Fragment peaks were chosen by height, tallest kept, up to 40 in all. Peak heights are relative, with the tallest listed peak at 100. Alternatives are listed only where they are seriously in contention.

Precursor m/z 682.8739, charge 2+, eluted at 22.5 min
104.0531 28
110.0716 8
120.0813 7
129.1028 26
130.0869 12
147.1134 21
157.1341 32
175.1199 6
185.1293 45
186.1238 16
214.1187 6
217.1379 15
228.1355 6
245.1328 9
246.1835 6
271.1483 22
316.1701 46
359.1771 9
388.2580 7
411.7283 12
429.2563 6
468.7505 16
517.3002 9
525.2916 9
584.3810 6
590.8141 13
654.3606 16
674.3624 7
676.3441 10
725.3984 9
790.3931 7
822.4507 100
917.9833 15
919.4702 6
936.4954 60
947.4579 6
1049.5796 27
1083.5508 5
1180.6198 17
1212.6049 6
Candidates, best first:
* ALMINPAHEAGLK [very high, 99%]
Mods: none
Chemical formula: C60H101N17O17S
Monoisotopic mass: 1363.7282 Da
Mass error: +3.7 ppm
Bonds covered: 9 of 12
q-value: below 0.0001
Protein's organism: Nitratidesulfovibrio vulgaris
Observed mass: 1363.733 Da
Marked peaks:
104.0531 28 imm M
110.0716 8 imm H
120.0813 7 unassigned
129.1028 26 y(1)-H2O
130.0869 12 y(1)-NH3
147.1134 21 y(1)
157.1341 32 a(2)
175.1199 6 unassigned
185.1293 45 b(2)
186.1238 16 unassigned
214.1187 6 unassigned
217.1379 15 internal-LM-CO
228.1355 6 internal-IN
245.1328 9 internal-LM
246.1835 6 unassigned
271.1483 22 unassigned
316.1701 46 b(3)
359.1771 9 internal-MIN
388.2580 7 y(4)
411.7283 12 y(8)^2
429.2563 6 b(4)
468.7505 16 y(9)^2
517.3002 9 y(5)
525.2916 9 y(10)^2
584.3810 6 unassigned
590.8141 13 y(11)^2
654.3606 16 y(6)
674.3624 7 precursor-NH3^2
676.3441 10 unassigned
725.3984 9 y(7)
790.3931 7 unassigned
822.4507 100 y(8)
917.9833 15 unassigned
919.4702 6 y(9)-NH3
936.4954 60 y(9)
947.4579 6 unassigned
1049.5796 27 y(10)
1083.5508 5 unassigned
1180.6198 17 y(11)
1212.6049 6 unassigned

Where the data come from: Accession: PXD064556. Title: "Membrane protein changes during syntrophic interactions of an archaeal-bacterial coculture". Organisms in this study: Nitratidesulfovibrio vulgaris str. Hildenborough and Methanococcus maripaludis S2. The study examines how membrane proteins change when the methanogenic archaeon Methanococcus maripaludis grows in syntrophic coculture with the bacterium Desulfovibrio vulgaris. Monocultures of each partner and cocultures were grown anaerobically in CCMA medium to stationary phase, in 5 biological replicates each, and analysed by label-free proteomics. The peptides come from proteins digested with trypsin. The instrument was Orbitrap Exploris 480, and the fragmentation method was HCD.